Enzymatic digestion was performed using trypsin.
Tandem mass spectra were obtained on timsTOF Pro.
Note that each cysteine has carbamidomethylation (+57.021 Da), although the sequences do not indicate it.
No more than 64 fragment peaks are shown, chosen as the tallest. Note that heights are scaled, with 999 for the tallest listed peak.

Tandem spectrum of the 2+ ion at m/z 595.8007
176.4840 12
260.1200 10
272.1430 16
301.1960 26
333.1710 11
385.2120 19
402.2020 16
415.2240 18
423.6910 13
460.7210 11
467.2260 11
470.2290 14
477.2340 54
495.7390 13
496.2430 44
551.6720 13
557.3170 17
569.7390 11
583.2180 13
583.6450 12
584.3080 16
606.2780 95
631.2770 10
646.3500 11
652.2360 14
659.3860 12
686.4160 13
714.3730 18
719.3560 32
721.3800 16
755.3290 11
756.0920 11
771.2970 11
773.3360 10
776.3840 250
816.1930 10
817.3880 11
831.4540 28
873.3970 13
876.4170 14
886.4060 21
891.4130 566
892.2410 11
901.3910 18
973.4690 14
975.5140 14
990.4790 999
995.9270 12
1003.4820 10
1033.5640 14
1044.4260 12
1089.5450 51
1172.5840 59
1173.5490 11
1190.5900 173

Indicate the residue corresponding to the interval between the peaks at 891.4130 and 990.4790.
The gap is 99.0660, which matches valine (V), residue mass 99.0684.

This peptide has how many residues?
Residue count: 12.

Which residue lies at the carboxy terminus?
Lysine [K].

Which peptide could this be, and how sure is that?
TVVDGLEGSDAK
Est. probability: 0.99

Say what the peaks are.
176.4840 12 unassigned
260.1200 10 unassigned
272.1430 16 unassigned
301.1960 26 unassigned
333.1710 11 unassigned
385.2120 19 internal VDGL
402.2020 16 y(4)-H2O
415.2240 18 b(4)
423.6910 13 unassigned
460.7210 11 unassigned
467.2260 11 unassigned
470.2290 14 unassigned
477.2340 54 y(5)
495.7390 13 y(10) 2+
496.2430 44 unassigned
551.6720 13 unassigned
557.3170 17 unassigned
569.7390 11 unassigned
583.2180 13 unassigned
583.6450 12 unassigned
584.3080 16 unassigned
606.2780 95 y(6)
631.2770 10 unassigned
646.3500 11 unassigned
652.2360 14 unassigned
659.3860 12 unassigned
686.4160 13 unassigned
714.3730 18 b(7)
719.3560 32 y(7)
721.3800 16 unassigned
755.3290 11 unassigned
756.0920 11 unassigned
771.2970 11 unassigned
773.3360 10 unassigned
776.3840 250 y(8)
816.1930 10 unassigned
817.3880 11 unassigned
831.4540 28 unassigned
873.3970 13 y(9)-H2O
876.4170 14 unassigned
886.4060 21 unassigned
891.4130 566 y(9)
892.2410 11 unassigned
901.3910 18 unassigned
973.4690 14 unassigned
975.5140 14 unassigned
990.4790 999 y(10)
995.9270 12 unassigned
1003.4820 10 unassigned
1033.5640 14 unassigned
1044.4260 12 unassigned
1089.5450 51 y(11)
1172.5840 59 unassigned
1173.5490 11 unassigned
1190.5900 173 unassigned

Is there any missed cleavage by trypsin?
Count: 0.

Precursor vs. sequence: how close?
That is an error of +3.5 ppm, since the calculated m/z is 595.7986.

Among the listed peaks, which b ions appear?
b4 and b7.

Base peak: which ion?
You are looking at y(10) at m/z 990.4790, which corresponds to the last 10 residues (VDGLEGSDAK), charge 1+.